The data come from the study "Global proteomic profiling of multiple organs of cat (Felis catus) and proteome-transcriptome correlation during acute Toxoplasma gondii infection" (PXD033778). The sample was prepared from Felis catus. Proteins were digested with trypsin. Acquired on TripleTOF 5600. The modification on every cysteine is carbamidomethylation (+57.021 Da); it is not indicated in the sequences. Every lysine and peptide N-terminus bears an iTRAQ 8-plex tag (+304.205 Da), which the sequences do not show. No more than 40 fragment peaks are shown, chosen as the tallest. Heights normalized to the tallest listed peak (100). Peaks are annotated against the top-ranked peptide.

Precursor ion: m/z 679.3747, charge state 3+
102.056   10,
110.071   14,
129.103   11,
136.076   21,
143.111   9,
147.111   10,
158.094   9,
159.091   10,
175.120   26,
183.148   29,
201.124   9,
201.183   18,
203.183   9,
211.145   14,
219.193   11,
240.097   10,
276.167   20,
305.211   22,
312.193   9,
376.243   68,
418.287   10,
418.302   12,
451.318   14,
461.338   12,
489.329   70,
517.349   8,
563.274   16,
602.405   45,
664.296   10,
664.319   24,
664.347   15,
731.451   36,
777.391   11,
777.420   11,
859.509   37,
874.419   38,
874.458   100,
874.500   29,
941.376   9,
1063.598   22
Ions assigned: 175.120 [y1]; 276.167 [y2]; 563.274 [y5]; 664.319 [y6]; 777.420 [y7]; 874.458 [y8]; 376.243 [b1]; 489.329 [b2]; 602.405 [b3]; 731.451 [b4]; 859.509 [b5]; 1063.598 [b7]; 158.094 [y1-NH3]; 461.338 [a2]; 305.211 [tag ion]
Candidates, best first:
#1 ALLEQFGVPLTGTETR - confident
Theoretical neutral mass: 2035.1257 Da
Mass error: -11.5 ppm
Intensity explained: 60%
Bonds covered: 12 of 15
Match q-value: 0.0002
Source protein: Exo/endonuclease G (EXOG, A0ABI7WNC1)
Taxon: Felis catus